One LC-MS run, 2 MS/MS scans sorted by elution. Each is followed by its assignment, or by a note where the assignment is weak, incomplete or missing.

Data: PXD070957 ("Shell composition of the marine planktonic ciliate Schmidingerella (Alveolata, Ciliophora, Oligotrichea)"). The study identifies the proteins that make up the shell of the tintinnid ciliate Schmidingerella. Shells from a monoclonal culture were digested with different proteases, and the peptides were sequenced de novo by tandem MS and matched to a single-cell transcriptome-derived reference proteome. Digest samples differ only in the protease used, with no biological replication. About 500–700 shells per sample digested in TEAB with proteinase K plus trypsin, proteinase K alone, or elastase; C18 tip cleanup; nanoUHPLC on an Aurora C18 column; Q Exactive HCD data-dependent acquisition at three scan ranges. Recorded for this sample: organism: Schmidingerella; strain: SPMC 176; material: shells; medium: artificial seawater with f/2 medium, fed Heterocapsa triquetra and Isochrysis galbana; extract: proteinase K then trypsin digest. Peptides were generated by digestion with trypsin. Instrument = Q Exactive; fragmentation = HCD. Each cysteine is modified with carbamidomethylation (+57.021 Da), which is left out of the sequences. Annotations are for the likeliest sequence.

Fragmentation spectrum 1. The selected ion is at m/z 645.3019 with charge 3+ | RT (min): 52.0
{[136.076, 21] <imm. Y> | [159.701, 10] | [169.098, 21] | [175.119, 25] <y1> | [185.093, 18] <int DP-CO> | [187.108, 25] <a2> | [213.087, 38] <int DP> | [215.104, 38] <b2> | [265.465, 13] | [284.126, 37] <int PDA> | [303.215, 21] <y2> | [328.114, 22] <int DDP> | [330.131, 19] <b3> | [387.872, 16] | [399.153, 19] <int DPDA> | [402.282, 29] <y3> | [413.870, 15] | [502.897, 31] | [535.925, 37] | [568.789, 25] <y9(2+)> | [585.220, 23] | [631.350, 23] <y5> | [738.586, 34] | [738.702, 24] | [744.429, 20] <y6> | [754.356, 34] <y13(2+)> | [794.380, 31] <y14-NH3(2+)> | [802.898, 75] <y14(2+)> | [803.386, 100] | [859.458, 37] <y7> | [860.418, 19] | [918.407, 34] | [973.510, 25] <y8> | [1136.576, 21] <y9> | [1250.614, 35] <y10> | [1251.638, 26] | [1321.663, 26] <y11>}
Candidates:
* VDDPDAANYNDINDVKR (99%)

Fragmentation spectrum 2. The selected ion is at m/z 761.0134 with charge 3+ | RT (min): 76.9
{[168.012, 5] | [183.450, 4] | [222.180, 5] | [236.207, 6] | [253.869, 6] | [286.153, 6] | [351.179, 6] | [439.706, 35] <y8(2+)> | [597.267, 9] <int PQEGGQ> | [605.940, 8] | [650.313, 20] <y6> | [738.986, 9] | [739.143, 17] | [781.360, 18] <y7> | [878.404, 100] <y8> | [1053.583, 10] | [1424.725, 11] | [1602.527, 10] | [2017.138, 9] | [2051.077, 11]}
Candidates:
* GWDPQEGGQVYSVPMGGMMVR (60%)
* other (40%)